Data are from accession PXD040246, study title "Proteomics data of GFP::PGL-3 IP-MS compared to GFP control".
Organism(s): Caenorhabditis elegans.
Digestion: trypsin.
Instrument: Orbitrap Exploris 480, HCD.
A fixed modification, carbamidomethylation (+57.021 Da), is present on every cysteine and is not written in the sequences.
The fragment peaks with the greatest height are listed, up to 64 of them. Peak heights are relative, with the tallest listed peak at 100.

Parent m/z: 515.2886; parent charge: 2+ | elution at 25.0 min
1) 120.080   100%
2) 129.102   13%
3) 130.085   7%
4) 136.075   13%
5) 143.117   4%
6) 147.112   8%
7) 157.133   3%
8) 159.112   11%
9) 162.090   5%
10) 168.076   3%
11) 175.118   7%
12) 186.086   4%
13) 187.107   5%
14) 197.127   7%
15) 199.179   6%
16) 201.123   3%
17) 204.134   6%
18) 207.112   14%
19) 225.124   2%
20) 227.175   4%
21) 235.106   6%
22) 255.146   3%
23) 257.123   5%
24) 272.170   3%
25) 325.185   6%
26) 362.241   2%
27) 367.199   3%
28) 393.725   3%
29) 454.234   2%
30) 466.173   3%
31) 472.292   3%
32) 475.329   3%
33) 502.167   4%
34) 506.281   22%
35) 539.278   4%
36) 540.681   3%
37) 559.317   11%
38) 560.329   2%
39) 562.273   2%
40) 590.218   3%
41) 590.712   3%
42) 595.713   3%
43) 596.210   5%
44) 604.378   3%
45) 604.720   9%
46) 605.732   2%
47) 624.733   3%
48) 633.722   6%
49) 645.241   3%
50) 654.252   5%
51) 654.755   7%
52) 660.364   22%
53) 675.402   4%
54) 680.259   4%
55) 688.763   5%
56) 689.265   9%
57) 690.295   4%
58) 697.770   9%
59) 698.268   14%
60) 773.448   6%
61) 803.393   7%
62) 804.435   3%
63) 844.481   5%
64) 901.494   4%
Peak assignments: y1 = 175.118 | y2 = 272.170 | y5 = 559.317 | y6 = 660.364 | y7 = 773.448 | y8 = 844.481 | b2 = 186.086 | b3 = 257.123 | y2-NH3 = 255.146 | b2-H2O = 168.076 | precursor-H2O 2+ = 506.281
Sequence: QGAITSSLPR (confident, 99%)
Mods: none
Chemical formula: C43H76N14O15
Monoisotopic mass: 1028.5615 Da
Error: +1.2 ppm
Share of listed intensity explained: 19%
Cleavages seen: 6 of 9
Protein: Isoform e of Protein pat-12 (pat-12, Q95QA6-5)
Position in protein: 181-190
Protein's organism: Caenorhabditis elegans
Order not fixed by the main ion series: Q1-G2, S6-L8